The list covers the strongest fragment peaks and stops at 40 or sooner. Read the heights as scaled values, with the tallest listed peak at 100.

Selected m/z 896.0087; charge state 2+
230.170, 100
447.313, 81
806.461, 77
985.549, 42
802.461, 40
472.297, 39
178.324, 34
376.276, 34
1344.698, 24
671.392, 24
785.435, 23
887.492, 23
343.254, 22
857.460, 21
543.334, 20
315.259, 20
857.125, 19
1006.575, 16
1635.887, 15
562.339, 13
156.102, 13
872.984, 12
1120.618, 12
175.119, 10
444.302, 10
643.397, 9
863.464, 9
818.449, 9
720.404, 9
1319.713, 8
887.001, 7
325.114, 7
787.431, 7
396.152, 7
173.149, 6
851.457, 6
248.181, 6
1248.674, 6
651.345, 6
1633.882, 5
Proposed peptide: (+229.16)-IEAQNK(+72.02)PFDAK(+229.16) 75%
Ions assigned: y1 (376.28), y2 (447.31), y3 (562.34), y5 (806.46), y6 (1006.58), y7 (1120.62), y8 (1248.67), y9 (1319.71), b1 (343.25), b2 (472.30), b3 (543.33), b4 (671.39), b5 (785.44), b6 (985.55), b9 (1344.70), a1 (315.26), a2 (444.30), a4 (643.40), prec-H2O++ (887.00), prec-NH3++ (887.49), intact tag (230.17)

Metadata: The sample was sourced from Mus musculus. Experimental condition: strain: C57BL/6J; material: quadriceps muscle; extract: TiO2 phosphopeptide enrichment (acetyl-lysine flow-through); sex: male; mixed groups: young, aged, aged + Corylin, pooled reference. The protein sample was treated with trypsin for digestion. Instrument | Orbitrap Fusion Lumos.